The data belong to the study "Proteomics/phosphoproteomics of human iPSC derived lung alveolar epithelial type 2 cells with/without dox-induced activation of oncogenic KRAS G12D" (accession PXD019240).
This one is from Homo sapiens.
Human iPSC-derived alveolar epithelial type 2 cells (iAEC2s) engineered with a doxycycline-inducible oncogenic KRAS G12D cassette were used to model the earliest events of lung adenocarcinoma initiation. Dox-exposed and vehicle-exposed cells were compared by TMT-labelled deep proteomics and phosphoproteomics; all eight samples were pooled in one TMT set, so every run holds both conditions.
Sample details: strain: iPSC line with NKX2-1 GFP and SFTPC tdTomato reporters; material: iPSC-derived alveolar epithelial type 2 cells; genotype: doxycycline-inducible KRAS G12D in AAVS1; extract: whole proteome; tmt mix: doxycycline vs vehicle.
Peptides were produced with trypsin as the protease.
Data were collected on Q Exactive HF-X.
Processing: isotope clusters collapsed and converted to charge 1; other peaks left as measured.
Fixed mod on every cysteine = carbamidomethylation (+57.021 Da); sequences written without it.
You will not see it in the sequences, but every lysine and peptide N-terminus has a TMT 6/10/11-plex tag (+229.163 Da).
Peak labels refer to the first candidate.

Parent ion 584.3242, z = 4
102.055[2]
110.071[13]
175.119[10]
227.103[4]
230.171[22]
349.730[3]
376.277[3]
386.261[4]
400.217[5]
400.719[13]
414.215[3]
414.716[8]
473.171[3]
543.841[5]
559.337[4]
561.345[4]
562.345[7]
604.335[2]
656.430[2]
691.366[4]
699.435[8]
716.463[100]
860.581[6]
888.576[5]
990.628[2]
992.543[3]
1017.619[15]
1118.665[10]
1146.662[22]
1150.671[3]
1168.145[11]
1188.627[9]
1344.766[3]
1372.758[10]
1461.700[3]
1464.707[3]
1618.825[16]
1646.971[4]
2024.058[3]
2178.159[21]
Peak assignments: 102.055 Imm-E | 175.119 y1 | 227.103 internal EP | 230.171 cleaved tag | 349.730 y4-18^2 | 473.171 internal PEMD | 699.435 y4-17 | 716.463 y4 | 860.581 a4 | 888.576 b4 | 1017.619 b5 | 1118.665 a6 | 1146.662 b6 | 1188.627 y8 | 1344.766 a8 | 1372.758 b8 | 1618.825 b10
Rank 1: MKGLEEPEMDPKSR
Confidence: probable, 90%
Runners-up: -
Monoisotopic mass: 2333.2692 Da
Precursor error: -0.6 ppm
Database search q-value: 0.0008
Residues whose order the peaks leave open: M1-L4, P7-E8, M9-D10, P11-S13